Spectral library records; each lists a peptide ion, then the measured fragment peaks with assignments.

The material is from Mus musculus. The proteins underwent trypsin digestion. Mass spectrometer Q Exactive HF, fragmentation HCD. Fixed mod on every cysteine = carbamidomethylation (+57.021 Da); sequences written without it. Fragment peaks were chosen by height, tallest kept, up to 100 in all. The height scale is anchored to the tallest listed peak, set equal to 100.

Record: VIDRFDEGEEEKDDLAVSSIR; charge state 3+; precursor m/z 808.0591
(120.080 10) F immonium
(129.102 100)
(130.086 11)
(136.075 26)
(141.102 16)
(147.112 16)
(157.096 4)
(166.060 4)
(169.096 26)
(173.127 5) SI-CO internal
(175.119 38) y1
(183.148 12)
(184.108 4)
(185.091 10)
(185.164 32) a2
(187.070 4) EG internal
(199.107 9)
(201.122 9) SI internal
(211.143 14)
(213.088 7)
(213.160 4) b2
(216.097 12)
(223.155 5)
(226.118 23)
(227.102 8)
(229.117 8) ID internal
(234.123 4)
(240.134 27) EK-H2O internal
(247.105 4)
(251.149 23)
(258.143 11) EK internal
(265.118 4)
(268.130 4)
(268.164 8)
(295.140 10)
(297.153 4)
(304.981 7)
(313.150 17)
(327.202 5)
(337.186 4)
(355.198 16)
(359.153 4) KDD internal
(366.175 5)
(373.205 5)
(375.232 5) y3
(416.211 10)
(441.245 4)
(444.242 16)
(452.320 5)
(458.272 17)
(462.265 34) y4
(471.754 18)
(484.281 4) b4
(552.305 18) y10++
(561.334 41) y5
(569.217 5)
(576.296 4)
(610.246 5)
(632.372 70) y6
(646.353 18)
(681.272 16)
(717.387 19)
(745.453 39) y7
(746.366 31)
(772.847 10) b13-H2O++
(781.846 19) b13++
(790.366 4)
(802.051 5) precursor-H2O+++
(811.888 13)
(812.317 9)
(828.470 9)
(839.360 30) b14++
(845.440 13)
(860.479 51) y8
(875.425 20) b7
(929.528 4)
(932.445 16) b8
(941.362 11)
(942.505 59)
(967.950 4)
(975.506 95) y9
(1029.529 34)
(1033.490 9) a9
(1042.405 4)
(1061.484 39) b9
(1063.477 4)
(1103.610 17) y10
(1104.597 4)
(1128.595 17)
(1129.619 8)
(1159.587 5)
(1162.532 15) a10
(1171.441 10)
(1190.528 40) b10
(1232.625 9)
(1291.564 18)
(1296.682 9)
(1319.571 47) b11
(1336.563 14)
(1622.760 5)
Est. probability: 99%

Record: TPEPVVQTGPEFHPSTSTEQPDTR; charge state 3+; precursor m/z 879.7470
(120.081 12) F immonium
(127.086 3) GP-CO internal
(129.102 21)
(130.086 11)
(135.390 3)
(136.076 4)
(147.112 20)
(155.081 11) GP internal
(169.133 27) PV-CO internal
(171.112 25) a2
(175.118 20) y1
(181.096 6) b2-H2O
(183.148 11)
(197.128 28) PV internal
(199.107 43) b2
(211.142 4)
(213.087 5) PD internal
(226.118 5) QP internal
(227.102 22) PE internal
(228.134 6) VQ internal
(230.113 8) QT internal
(248.159 6)
(254.113 3)
(260.196 18)
(266.115 6)
(268.165 6)
(276.166 78) y2
(280.166 6)
(285.134 7) FH internal
(288.202 58)
(296.194 12) PVV internal
(310.138 11) b3-H2O
(319.195 3)
(328.150 26) b3
(340.187 7)
(371.230 5)
(379.234 5)
(382.245 9)
(388.255 5)
(397.209 6)
(410.239 7)
(415.126 15)
(424.255 8) PVVQ internal
(466.275 11)
(488.243 17) y4
(489.305 15)
(502.297 7)
(524.271 10) b5
(539.285 9)
(562.198 8)
(568.252 3)
(609.414 3)
(616.303 13) y5
(623.339 3) b6
(669.301 10) y12-H2O++
(677.312 5)
(713.354 7)
(745.347 3) y6
(770.711 7)
(779.922 18)
(780.435 14)
(799.922 5)
(808.425 33)
(846.401 6) y7
(860.471 7)
(862.414 7)
(864.894 3) y15++
(865.407 8)
(870.459 7)
(870.949 6)
(874.419 9)
(874.736 3)
(887.421 6) b17-H2O++
(893.401 11) y16++
(933.430 8) y8
(943.928 12) y17++
(944.423 18) y17++ iso1
(990.448 3)
(998.952 3) y18-H2O++
(999.446 17) y18-NH3++
(1006.928 9)
(1007.967 9) y18++
(1034.487 8) y9
(1045.577 11)
(1046.600 5)
(1057.492 15) y19++
(1092.549 10)
(1121.506 11) y10
(1132.630 11)
(1155.554 22) y21++
(1157.073 3)
(1168.003 5)
(1218.554 100) y11
(1219.580 55)
(1220.616 24)
(1221.603 8)
(1269.612 5)
(1348.697 12)
(1355.612 12) y12
(1603.788 7) b15
Est. probability: 99%

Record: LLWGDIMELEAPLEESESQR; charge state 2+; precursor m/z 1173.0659
(129.102 4)
(138.055 4)
(147.113 3)
(148.805 3)
(159.091 46) W immonium
(175.119 17) y1
(183.111 3)
(199.179 5) a2
(204.086 5)
(227.175 11) b2
(229.117 4) DI internal
(243.135 4) EL internal
(258.146 4)
(261.087 4) ME internal
(274.093 4)
(286.138 5) GDI internal
(304.965 14)
(342.108 6)
(359.134 30) WGD internal
(374.177 5)
(390.208 12) y3
(399.222 4)
(427.207 4)
(444.226 3)
(470.269 3) b4
(472.215 18) LWGD internal
(504.930 3)
(540.277 5)
(585.295 13) b5
(606.283 15) y5
(653.366 4)
(659.307 5)
(698.385 12) b6
(718.375 3)
(732.295 3)
(735.327 13) y6
(817.132 3)
(845.388 4)
(864.367 4) y7
(1074.501 100) y9
(1145.534 50) y10
(1256.569 4) y11-H2O
(1274.579 43) y11
(1387.657 41) y12
(1511.289 4)
(1516.705 32) y13
(1647.757 41) y14
(1760.800 7)
(1761.834 5)
(1875.884 4) y16
(1932.889 11) y17
(1933.869 5)
(2051.536 3)
Est. probability: 99%

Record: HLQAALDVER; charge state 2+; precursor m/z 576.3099
(120.081 17)
(129.066 6)
(129.102 38)
(130.086 25)
(136.076 18)
(138.066 10)
(141.102 5)
(143.118 16)
(147.112 33)
(155.081 18)
(157.133 13)
(158.092 10) y1-NH3
(169.097 12)
(173.092 39)
(173.128 4)
(175.119 77) y1
(178.133 14)
(183.076 26)
(186.123 4)
(187.107 16)
(200.104 4)
(201.086 31)
(201.122 6)
(204.134 11)
(207.112 19)
(212.102 16)
(215.102 22)
(216.134 4)
(223.155 100) a2
(226.118 4)
(234.144 10)
(240.097 9)
(242.149 4)
(251.150 74) b2
(258.107 19)
(258.144 11)
(261.155 5)
(269.123 6)
(271.139 4) QAA internal
(278.637 4)
(287.133 4) y2-NH3
(302.161 10)
(304.160 47) y2
(304.964 4)
(305.183 26)
(313.186 4) LQA internal
(320.170 13)
(321.175 16)
(325.187 11)
(345.140 5)
(347.192 5)
(348.165 31)
(361.196 25) b3-H2O
(361.244 7)
(403.228 30) y3
(428.207 6)
(450.243 5) b4
(518.255 6) y4
(539.238 5)
(558.280 4)
(567.281 27)
(569.255 9)
(571.312 12)
(580.270 6)
(592.325 12)
(631.336 4) y5
(667.294 10)
(668.313 5)
(678.365 16)
(693.374 15)
(702.368 12) y6
(718.385 5)
(749.387 4) b7
(773.409 34) y7
(780.408 41)
(804.408 40)
(812.461 13)
(819.431 10)
(830.406 4)
(831.408 5)
(838.392 21)
(840.409 5)
(847.425 18)
(851.416 5)
(883.451 16) y8-H2O
(884.451 18) y8-NH3
(901.470 67) y8
(918.451 5)
(919.438 4)
(923.448 4)
(937.460 10)
(949.485 5)
(950.490 16)
(951.477 6)
(976.473 5)
(977.464 4)
(994.479 6)
(1014.552 38) y9
(1024.535 5)
(1052.489 12)
Est. probability: 99%